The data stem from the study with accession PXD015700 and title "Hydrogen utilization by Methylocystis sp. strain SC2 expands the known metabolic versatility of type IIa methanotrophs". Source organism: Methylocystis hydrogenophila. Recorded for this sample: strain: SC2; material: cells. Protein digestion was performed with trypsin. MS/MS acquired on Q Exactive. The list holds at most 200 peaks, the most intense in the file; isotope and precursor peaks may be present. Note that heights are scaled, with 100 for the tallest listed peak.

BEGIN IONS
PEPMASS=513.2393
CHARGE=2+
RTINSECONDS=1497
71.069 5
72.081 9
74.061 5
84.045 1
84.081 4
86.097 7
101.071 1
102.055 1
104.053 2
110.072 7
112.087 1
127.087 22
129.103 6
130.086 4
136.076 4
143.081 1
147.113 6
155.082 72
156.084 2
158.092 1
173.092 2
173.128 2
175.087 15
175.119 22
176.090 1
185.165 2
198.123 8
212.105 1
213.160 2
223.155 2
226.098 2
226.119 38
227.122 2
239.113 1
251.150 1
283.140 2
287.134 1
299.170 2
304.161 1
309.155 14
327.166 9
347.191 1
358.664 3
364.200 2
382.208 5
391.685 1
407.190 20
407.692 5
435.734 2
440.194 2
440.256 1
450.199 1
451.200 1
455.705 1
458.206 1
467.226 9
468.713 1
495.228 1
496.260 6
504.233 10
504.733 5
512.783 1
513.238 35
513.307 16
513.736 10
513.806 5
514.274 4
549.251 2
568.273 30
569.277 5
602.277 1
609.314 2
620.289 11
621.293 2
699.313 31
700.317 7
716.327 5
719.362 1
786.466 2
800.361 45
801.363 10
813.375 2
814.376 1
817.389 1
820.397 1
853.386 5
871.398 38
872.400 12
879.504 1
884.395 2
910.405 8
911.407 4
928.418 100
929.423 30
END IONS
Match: PGATMTYER (confidence 99%)
Theoretical neutral mass: 1024.4648 Da | Error: -0.7 ppm | Matched intensity: 76% | Bond coverage: 8 of 8 | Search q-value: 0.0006 | Source protein: Methanobactin biosynthesis cassette protein MbnB (mbnB, A0ABX6EJ55) | Position in protein: 233-241 | Neutral mass: 1024.464 Da
Assigned peaks: 74.06 -> imm(T); 84.05 -> imm(E-H2O); 102.06 -> imm(E); 104.05 -> imm(M); 112.09 -> imm(R-NH3); 127.09 -> a2; 136.08 -> imm(Y); 155.08 -> b2; 156.08 -> b2 isotope; 158.09 -> y1-NH3; 173.09 -> int(AT); 175.12 -> y1; 198.12 -> a3; 226.12 -> b3; 227.12 -> b3 isotope; 287.13 -> y2-NH3; 299.17 -> a4; 304.16 -> y2; 309.16 -> b4-H2O; 327.17 -> b4; 440.19 -> b5-H2O; 450.20 -> y3-NH3; 455.71 -> y8-H2O++; 458.21 -> b5; 467.23 -> y3; 504.23 -> precursor-H2O++; 504.73 -> precursor-H2O++ isotope; 513.24 -> precursor++; 513.74 -> precursor++ isotope; 568.27 -> y4; 569.28 -> y4 isotope; 699.31 -> y5; 700.32 -> y5 isotope; 800.36 -> y6; 801.36 -> y6 isotope; 853.39 -> y7-H2O; 871.40 -> y7; 872.40 -> y7 isotope; 910.41 -> y8-H2O; 911.41 -> y8-H2O isotope; 928.42 -> y8; 929.42 -> y8 isotope